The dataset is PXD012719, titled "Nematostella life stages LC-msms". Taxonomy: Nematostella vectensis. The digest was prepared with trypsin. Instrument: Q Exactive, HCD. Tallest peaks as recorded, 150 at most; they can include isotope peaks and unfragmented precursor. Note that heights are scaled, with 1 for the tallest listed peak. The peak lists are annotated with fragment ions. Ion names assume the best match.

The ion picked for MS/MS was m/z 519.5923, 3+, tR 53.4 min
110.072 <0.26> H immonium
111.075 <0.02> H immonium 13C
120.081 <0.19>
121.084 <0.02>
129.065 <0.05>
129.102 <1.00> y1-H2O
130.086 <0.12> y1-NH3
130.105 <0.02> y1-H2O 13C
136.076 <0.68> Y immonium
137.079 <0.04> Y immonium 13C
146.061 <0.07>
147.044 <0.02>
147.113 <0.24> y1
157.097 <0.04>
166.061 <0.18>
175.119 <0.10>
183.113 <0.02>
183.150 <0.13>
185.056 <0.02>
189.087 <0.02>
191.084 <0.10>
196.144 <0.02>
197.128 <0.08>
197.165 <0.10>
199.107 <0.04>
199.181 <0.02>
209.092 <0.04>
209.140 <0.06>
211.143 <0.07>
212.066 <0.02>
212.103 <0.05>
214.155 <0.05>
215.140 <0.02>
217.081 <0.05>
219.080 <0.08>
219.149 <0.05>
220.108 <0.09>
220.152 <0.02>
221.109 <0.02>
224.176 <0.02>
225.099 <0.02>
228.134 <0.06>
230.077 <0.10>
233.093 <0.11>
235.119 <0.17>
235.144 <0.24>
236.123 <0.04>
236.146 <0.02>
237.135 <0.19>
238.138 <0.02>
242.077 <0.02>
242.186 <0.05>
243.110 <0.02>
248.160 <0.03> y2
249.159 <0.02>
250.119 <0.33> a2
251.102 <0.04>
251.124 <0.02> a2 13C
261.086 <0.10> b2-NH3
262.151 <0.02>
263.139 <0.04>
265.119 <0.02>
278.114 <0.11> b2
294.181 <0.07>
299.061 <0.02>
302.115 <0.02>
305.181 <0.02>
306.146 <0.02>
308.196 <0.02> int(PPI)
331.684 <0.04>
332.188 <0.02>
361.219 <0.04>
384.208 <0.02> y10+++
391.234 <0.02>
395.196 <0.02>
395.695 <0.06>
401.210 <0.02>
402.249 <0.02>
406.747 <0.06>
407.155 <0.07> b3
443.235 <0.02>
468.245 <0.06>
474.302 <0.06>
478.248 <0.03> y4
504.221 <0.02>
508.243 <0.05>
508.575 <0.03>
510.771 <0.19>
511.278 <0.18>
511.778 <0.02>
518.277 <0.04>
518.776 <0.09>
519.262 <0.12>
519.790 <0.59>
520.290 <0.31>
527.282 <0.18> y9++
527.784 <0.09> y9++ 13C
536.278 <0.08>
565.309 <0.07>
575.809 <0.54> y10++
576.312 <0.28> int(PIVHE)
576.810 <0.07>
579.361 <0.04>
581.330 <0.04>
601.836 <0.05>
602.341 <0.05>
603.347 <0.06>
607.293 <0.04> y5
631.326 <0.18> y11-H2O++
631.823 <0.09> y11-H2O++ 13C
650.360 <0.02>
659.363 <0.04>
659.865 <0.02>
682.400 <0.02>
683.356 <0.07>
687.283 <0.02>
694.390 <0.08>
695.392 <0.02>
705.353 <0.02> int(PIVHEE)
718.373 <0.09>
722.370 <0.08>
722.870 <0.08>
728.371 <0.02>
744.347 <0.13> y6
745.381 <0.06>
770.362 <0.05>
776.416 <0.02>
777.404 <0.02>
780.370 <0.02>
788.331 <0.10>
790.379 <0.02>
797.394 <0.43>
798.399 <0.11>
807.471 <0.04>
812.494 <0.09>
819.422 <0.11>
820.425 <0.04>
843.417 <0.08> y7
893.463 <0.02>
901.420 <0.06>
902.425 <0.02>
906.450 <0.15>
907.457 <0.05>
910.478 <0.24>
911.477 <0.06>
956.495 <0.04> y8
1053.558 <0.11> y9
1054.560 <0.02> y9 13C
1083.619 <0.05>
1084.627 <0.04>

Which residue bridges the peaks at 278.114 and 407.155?
The gap comes to 129.041. The residue that fits is glutamate (E), residue mass 129.043.

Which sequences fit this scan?
#1 NYEPPIVHEETTK 99%